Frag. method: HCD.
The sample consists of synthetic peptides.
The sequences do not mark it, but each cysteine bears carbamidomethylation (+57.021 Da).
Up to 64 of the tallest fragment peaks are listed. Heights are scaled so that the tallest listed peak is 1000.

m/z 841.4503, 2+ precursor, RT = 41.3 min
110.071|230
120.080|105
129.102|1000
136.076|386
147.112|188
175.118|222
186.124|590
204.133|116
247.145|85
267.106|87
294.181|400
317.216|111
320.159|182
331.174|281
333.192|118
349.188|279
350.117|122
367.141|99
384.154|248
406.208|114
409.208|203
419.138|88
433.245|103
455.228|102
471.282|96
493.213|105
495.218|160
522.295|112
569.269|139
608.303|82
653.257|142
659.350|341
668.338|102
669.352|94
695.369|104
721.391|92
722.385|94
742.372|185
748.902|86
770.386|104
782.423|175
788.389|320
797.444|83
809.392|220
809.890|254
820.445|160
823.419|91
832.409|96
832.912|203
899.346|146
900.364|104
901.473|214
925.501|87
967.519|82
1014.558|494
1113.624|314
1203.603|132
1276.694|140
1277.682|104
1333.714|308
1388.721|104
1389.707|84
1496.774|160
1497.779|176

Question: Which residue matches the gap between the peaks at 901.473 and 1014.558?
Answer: Subtraction gives 113.085, which matches the residue mass of leucine or isoleucine (L/I) (113.084).

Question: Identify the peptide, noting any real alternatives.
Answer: GKYGYVLIEHLDFK
Confidence: confident
Alternative assignments: -

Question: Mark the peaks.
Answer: 110.071 immonium H, 120.080 immonium F, 129.102 y1-H2O, 136.076 immonium Y, 147.112 y1, 186.124 b2, 267.106 internal EH, 294.181 y2, 320.159 internal GYV, 331.174 b3-H2O, 349.188 b3, 384.154 internal YGY, 406.208 b4, 409.208 y3, 433.245 internal GYVL, 495.218 internal EHLD, 522.295 y4, 569.269 b5, 659.350 y5, 668.338 b6, 748.902 y12(2+), 770.386 y6-H2O, 788.389 y6, 901.473 y7, 1014.558 y8, 1113.624 y9, 1276.694 y10, 1333.714 y11, 1388.721 b12, 1496.774 y12, 1497.779 y12 13C